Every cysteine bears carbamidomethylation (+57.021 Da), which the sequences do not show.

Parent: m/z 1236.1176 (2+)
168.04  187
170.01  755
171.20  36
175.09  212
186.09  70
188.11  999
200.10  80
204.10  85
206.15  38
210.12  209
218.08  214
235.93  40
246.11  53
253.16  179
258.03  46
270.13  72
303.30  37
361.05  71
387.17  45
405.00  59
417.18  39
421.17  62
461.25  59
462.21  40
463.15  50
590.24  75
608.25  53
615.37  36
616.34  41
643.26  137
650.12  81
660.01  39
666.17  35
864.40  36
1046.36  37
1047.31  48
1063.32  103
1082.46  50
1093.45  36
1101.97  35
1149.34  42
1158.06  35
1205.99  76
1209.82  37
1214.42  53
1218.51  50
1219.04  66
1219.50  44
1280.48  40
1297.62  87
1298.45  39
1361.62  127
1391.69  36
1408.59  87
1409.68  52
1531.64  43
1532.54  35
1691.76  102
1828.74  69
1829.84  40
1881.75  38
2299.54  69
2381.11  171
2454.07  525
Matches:
1. IRFPEHCGIGIKPCSEEGTKR 99%
Modified residues: only the fixed ones | Chemical formula: C105H171N33O32S2 | Theoretical neutral mass: 2470.2209 Da | Explained intensity: 28% | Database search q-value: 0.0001 | Protein match: Isocitrate dehydrogenase [NADP] (icd, P08200) | Location: 188-208 | Protein's organism: Escherichia coli | Observed mass: 2470.221 Da | Residues whose order the peaks leave open: I1-R2, P4-E5, G8-I9, G10-I11, P13-E16, G18-T19
Fragment ions: 175.09 y(1)+; 253.16 b(2)-NH3+; 270.13 b(2)+; 303.30 y(2)+; 387.17 y(3)-NH3+; 417.18 b(3)+; 461.25 y(4)+; 590.24 y(5)+; 615.37 a(5)+; 643.26 b(5)+; 1046.36 y(9)-NH3+; 1063.32 y(9)+; 1082.46 a(9)+; 1093.45 b(9)-NH3+; 1101.97 y(19)++; 1280.48 b(11)+; 1361.62 y(12)+; 1391.69 b(12)-NH3+; 1408.59 b(12)+; 1409.68 b(12)+ isotope; 1531.64 y(14)+; 1532.54 y(14)+ isotope; 1691.76 y(15)+; 1828.74 y(16)+; 1829.84 y(16)+ isotope; 1881.75 b(16)+

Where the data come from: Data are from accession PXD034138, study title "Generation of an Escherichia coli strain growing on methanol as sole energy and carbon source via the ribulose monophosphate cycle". This one is from Escherichia coli. Sample conditions: material: cells. The protein sample was treated with trypsin for digestion. Instrument for these spectra: Orbitrap Fusion Lumos. Fragment masses are of low resolution, good to about 0.5 m/z.